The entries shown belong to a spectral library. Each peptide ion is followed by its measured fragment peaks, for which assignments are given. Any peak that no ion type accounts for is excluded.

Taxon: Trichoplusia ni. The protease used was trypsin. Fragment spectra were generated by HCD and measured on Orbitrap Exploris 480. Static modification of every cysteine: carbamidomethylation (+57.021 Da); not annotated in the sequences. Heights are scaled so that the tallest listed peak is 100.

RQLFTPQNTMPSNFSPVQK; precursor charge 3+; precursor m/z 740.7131
-----
(147.113 7) <y1>
(198.088 7) <int. NT-H2O>
(216.099 19) <int. NT>
(226.121 17) <int. PQ>
(257.163 6) <y2-H2O>
(258.147 6) <y2-NH3>
(275.173 10) <y2>
(325.190 11) <int. PVQ>
(340.163 8) <int. PQN>
(398.254 11) <b3>
(441.213 12) <int. TPQN>
(446.206 11) <int. PSNF>
(471.296 45) <y4>
(493.266 12) <b8^2>
(502.269 25) <y9^2>
(534.789 12) <b9-H2O^2>
(535.286 17) <b9-NH3^2>
(543.791 41) <b9^2>
(545.324 23) <b4>
(558.331 18) <y5>
(618.376 11) <a5>
(628.363 10) <b5-H2O>
(646.370 75) <b5>
(705.404 10) <y6>
(819.441 11) <y7>
(871.481 40) <b7>
(906.475 14) <y8>
(985.530 22) <b8>
(1003.528 100) <y9>
(1058.584 14) <a9>
(1068.567 9) <b9-H2O>
(1086.574 15) <b9>
(1189.626 23) <a10>
(1217.614 9) <b10>
-----
Confidence: 0.99